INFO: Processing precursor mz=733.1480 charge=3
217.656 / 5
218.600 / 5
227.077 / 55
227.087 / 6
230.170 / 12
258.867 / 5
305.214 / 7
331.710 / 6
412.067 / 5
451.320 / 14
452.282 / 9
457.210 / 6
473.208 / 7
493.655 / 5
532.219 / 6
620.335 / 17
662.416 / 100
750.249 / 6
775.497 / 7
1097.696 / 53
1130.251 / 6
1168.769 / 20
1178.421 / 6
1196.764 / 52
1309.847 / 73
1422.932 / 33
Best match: [TMTpro]-FK[TMTpro]VNVLLIPNK[TMTpro]
ID confidence: secure
Mods: a TMTpro tag on the N-terminus, a TMTpro tag on K2 and a TMTpro tag on K11
Matched intensity: 71%
Residues the ladder does not order: K2-N4, P9-N10
Assignments: 451.32 -> y1+ | 662.42 -> y3+ | 331.71 -> y3++ | 775.50 -> y4+ | 452.28 -> b1+ | 1097.70 -> b4+ | 1196.76 -> b5+ | 1309.85 -> b6+ | 1422.93 -> b7+ | 1168.77 -> a5+ | 305.21 -> cleaved tag

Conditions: Peptides were produced with trypsin as the protease. Acquisition was done on Orbitrap Exploris 480. Fragment m/z values are singly charged equivalents where a charge could be assigned, and as recorded otherwise.